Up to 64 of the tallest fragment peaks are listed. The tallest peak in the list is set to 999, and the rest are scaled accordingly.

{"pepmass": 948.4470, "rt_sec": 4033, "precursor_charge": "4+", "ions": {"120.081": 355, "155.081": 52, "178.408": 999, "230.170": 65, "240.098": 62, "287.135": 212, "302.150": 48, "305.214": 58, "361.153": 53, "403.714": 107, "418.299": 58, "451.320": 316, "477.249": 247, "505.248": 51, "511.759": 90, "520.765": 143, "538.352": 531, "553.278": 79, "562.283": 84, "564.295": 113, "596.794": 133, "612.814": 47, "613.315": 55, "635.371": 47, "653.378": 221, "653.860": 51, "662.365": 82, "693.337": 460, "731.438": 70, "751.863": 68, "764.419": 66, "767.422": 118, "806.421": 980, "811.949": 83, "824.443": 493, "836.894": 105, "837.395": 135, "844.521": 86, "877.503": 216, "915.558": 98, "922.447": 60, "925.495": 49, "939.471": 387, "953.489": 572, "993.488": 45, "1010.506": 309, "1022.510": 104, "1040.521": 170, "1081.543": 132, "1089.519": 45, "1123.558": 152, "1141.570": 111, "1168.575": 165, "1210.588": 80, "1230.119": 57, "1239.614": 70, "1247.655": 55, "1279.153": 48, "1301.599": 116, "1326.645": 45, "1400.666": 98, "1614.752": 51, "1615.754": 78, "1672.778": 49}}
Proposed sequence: (tmtpro)-GSDELFSTC(cam)VTNGPFIM(ox)SSNSASAAN(deam)GNDSK(tmtpro) [0.95]
Calculated monoisotopic mass: 3789.7595 Da
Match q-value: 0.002
Species: Homo sapiens
Observed mass: 3789.759 Da
Stretches of unproven order: G1-D3, T11-N12, P14-M17, S18-N20
Annotated peaks: 120.081 imm(F), 155.081 int GP, 302.150 int GPF, 305.214 cleaved tag, 361.153 int TC(cam)V, 451.320 y1, 505.248 int PFIM(ox), 538.352 y2, 564.295 b3, 635.371 y3-H2O, 653.378 y3, 693.337 b4, 767.422 y4, 806.421 b5, 824.443 y5, 922.447 y6-NH3, 925.495 a6, 939.471 y6, 953.489 b6, 993.488 y7-NH3, 1010.506 y7, 1022.510 b7-H2O, 1040.521 b7, 1081.543 y8, 1123.558 b8-H2O, 1141.570 b8, 1168.575 y9, 1239.614 y10, 1301.599 b9, 1326.645 y11, 1400.666 b10, 1614.752 y14, 1615.754 b12, 1672.778 b13

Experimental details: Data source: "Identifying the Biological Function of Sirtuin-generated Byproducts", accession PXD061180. Source organism: Homo sapiens. Sample conditions: strain: HCT116; material: cell lysate; extract: soluble fraction after 48-58 °C heat gradient; multiplexed treatments: water control, O-acetyl-ADP-ribose, ADP-ribose, nicotinamide, NAD, AMP (1 mM each). Enzyme: trypsin. How were the spectra acquired? On Orbitrap Fusion Lumos, using HCD.